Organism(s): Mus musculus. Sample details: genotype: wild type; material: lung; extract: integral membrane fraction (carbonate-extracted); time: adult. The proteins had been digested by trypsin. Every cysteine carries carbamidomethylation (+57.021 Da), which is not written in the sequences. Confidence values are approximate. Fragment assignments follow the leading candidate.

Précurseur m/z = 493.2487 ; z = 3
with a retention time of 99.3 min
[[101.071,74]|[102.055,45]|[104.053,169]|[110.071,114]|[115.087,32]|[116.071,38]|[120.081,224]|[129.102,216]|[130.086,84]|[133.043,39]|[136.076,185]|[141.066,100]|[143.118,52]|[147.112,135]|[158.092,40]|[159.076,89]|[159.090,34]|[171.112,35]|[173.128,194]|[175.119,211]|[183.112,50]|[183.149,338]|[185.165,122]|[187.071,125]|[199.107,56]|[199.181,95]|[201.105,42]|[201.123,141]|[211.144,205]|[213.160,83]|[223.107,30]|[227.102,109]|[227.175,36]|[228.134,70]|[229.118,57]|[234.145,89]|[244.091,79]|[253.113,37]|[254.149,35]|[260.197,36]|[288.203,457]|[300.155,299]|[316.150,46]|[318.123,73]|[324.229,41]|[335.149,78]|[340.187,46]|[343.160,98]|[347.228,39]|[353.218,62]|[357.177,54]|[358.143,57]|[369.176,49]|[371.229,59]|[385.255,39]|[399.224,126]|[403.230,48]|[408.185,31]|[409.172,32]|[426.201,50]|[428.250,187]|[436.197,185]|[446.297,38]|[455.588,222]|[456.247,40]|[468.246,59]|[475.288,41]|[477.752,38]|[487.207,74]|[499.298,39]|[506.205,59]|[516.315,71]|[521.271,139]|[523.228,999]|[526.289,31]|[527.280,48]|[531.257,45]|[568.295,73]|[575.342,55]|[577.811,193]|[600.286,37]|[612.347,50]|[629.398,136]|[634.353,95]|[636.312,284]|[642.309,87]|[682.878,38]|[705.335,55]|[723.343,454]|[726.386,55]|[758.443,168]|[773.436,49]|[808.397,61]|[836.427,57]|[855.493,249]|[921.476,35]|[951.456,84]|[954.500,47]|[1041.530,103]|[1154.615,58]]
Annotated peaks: 101.071 [immonium Q], 133.043 [immonium C(cam)], 158.092 [y1-NH3+], 159.076 [a2+], 175.119 [y1+], 187.071 [b2+], 253.113 [y4-H2O++], 300.155 [b3+], 316.150 [DLS internal], 318.123 [y2-NH3+], 335.149 [y2+], 343.160 [VQD internal], 357.177 [QDL internal], 371.229 [a4+], 399.224 [b4+], 436.197 [y3+], 456.247 [DLVQ internal], 506.205 [y4-NH3+], 523.228 [y4+], 527.280 [b5+], 531.257 [y9-H2O++], 636.312 [y5+], 642.309 [b6+], 705.335 [y6-H2O+], 723.343 [y6+], 836.427 [y7+], 951.456 [y8+]
Peptide call: ADLVQDLSISTCR, 99%
Modified residues: only the fixed ones
Chemical formula: C60H104N18O23S
Error: +0.0 ppm
Share of listed intensity explained: 36%
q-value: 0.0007
Protein match: Lymphatic vessel endothelial hyaluronic acid receptor 1 (Lyve1, Q8BHC0)
Organism: Mus musculus
Neutral mass: 1476.724 Da
Cleavage: one end was not made by the enzyme